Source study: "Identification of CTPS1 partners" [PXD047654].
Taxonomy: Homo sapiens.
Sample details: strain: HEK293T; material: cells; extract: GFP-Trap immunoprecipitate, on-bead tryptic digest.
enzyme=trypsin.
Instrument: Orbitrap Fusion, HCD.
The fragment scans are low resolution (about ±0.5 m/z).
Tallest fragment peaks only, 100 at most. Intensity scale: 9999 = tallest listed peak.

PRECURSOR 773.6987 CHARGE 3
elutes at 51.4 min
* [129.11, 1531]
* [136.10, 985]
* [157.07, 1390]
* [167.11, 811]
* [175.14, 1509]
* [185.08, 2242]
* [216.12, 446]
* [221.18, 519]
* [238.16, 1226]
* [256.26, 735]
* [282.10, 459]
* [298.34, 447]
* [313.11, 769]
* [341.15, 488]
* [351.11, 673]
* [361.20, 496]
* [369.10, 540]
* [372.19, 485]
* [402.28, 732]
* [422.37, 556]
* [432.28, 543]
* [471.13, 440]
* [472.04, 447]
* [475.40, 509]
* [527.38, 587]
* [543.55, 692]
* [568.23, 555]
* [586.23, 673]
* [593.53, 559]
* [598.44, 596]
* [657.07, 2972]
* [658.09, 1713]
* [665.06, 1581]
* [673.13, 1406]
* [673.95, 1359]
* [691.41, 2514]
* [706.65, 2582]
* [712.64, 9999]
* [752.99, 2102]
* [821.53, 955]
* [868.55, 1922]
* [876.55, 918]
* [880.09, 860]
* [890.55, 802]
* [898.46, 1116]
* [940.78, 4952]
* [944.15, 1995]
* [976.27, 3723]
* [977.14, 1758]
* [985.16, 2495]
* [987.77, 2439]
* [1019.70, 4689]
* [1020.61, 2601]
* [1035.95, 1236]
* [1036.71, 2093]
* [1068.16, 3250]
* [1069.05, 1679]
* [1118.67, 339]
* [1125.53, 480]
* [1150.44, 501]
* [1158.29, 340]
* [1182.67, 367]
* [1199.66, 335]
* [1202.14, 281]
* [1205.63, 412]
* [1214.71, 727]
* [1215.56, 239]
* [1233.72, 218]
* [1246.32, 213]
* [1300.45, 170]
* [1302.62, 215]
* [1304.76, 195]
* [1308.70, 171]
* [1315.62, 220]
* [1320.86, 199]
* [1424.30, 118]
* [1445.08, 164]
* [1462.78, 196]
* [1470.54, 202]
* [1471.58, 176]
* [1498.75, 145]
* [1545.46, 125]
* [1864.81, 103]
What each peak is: y1 +R = 175.14, y3 +AD = 361.20, y4 +A = 432.28, y7 +ELM(ox) = 821.53, y8++ +K = 475.40, y10 +QH = 1214.71, y12 +TF = 1462.78, y14++ +WS = 868.55, y16++ +GS = 940.78, y17++ +A = 976.27, y18++ +S = 1019.70, y19++ +P = 1068.16, y19+++ = 712.64, b2 +(ac)-AA = 185.08, b3 +P = 282.10, b4 +S = 369.10, b12 = 1233.72, b14 +HK = 1498.75, b2-H2O = 167.11, b4-H2O = 351.11, a4 = 341.15, a2 or y1-H2O = 157.07
Proposed sequence: (ac)-AAPSAGSWSTFQHKELM(ox)AADR
Probability: 0.98
Other possibilities: nothing close
PTMs: acetylation on the N-terminus and oxidation on M17 | Monoisotopic mass: 2318.0750 Da | Mass error: -0.3 ppm | Cleavages seen: 13 of 20 | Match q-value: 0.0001 | Measured neutral mass: 2318.074 Da